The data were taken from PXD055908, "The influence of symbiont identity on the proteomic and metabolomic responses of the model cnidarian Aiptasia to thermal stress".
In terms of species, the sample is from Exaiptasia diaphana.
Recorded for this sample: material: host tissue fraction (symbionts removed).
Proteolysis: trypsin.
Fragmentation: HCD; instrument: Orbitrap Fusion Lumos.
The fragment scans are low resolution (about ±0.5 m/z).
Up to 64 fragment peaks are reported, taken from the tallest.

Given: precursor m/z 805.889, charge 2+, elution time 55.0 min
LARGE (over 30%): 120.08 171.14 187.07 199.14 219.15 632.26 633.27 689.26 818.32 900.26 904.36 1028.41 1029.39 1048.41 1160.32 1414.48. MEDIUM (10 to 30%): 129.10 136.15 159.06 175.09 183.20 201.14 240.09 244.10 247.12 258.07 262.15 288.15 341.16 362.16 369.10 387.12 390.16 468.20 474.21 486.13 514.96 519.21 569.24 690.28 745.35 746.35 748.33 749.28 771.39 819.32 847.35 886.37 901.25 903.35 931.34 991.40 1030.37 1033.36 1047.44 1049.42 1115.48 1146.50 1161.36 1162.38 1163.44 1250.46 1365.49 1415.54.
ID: VFDSDGSGTISAGELR [99%]
Modified residues: none; Elemental formula: C67H107N19O27; Theoretical neutral mass: 1609.7584 Da; Bonds covered: 9 of 15; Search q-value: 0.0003; Protein's organism: Exaiptasia diaphana; Measured neutral mass: 1609.763 Da; Order not fixed by the main ion series: V1-F2, S4-D5, G6-S7, G8-T9, S11-A12, G13-E14
Ion assignments:
* 120.08 = F immonium
* 175.09 = y1+
* 219.15 = a2+
* 247.12 = b2+
* 288.15 = y2+
* 362.16 = b3+
* 474.21 = y4+
* 632.26 = y6+
* 745.35 = y7+
* 886.37 = y9-NH3+
* 903.35 = y9+
* 1047.44 = y11+
* 1048.41 = b11-H2O+
* 1049.42 = b11-H2O+ isotope